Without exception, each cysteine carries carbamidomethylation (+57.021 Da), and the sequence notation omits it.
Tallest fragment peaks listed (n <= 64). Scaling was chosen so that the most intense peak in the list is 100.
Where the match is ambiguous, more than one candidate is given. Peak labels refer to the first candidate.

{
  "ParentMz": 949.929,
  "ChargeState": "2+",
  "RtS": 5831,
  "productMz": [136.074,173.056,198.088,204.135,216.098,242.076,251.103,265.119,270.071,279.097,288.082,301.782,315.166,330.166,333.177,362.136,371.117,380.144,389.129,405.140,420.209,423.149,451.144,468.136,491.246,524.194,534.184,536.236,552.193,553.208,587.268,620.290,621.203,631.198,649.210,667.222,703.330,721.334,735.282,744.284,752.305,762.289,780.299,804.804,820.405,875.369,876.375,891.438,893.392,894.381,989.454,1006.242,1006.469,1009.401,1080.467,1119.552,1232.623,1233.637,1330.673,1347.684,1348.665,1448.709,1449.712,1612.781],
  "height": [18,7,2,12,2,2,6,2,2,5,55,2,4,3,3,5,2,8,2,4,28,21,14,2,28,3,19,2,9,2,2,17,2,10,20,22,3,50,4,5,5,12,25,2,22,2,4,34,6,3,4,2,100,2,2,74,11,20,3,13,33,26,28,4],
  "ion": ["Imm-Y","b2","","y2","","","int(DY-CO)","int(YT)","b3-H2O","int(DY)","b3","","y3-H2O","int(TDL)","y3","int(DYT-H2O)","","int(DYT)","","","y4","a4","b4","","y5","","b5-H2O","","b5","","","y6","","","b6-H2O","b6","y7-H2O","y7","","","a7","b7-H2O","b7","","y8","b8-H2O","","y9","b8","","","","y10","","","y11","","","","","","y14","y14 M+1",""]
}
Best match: N(deam)GDYTDLIDAVTEASEGK
How sure: confident
Formula: C79H123N19O35 | Protein: Uncharacterized protein (SMACR_04197, A0A8S8ZMU5) | Residues: 182-199 | Taxon: Sordaria macrospora | Neutral mass: 1897.843 Da

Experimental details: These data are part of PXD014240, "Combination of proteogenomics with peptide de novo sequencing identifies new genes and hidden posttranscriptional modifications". Sample origin: Sordaria macrospora. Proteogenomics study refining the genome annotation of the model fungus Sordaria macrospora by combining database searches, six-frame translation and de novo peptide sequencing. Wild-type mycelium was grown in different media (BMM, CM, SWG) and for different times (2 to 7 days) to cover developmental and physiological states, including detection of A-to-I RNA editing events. Recorded for this sample: strain: R19027 (wild type); genotype: wild type; genome: PRJNA391581; material: mycelium; time: 7 days; medium: BMM liquid medium; method: trypsin digestion, pH 8. Protein cleavage by trypsin.